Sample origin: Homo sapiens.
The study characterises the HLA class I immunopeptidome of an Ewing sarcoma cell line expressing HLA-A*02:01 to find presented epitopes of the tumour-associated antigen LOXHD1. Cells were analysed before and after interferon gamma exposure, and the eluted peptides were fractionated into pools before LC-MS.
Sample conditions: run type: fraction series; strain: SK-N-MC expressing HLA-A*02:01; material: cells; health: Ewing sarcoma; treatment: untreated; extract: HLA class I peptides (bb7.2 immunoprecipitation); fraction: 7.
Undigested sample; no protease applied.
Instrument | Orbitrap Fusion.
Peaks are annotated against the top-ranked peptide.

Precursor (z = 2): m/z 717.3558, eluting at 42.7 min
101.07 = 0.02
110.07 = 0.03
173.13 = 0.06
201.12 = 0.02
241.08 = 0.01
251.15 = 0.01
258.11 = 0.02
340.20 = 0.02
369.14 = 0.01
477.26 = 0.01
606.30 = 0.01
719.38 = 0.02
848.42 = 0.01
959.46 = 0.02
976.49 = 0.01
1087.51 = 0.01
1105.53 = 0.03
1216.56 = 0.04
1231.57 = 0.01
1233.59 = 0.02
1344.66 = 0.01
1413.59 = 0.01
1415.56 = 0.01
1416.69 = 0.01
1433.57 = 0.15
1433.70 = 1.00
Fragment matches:
- 340.20: y3
- 477.26: y4
- 606.30: y5
- 719.38: y6
- 848.42: y7
- 976.49: y8
- 1105.53: y9
- 1233.59: y10
- 201.12: b2
- 1231.57: b10
- 1344.66: b11
- 959.46: y8-17
- 1087.51: y9-18
- 1216.56: y10-17
- 173.13: a2
- 1433.70: p
- 101.07: imm Q
- 110.07: imm H
ID: SLQEQEIEHHLA
Conf.: 99%
Chemical formula: C61H96N18O22 | Error: +1.7 ppm | Intensity explained: 85% | Protein match: Coiled-coil domain-containing protein 50 (CCDC50, Q8IVM0) | Taxon: Homo sapiens | Precursor neutral mass: 1432.697 Da | Order not fixed by the main ion series: S1-L2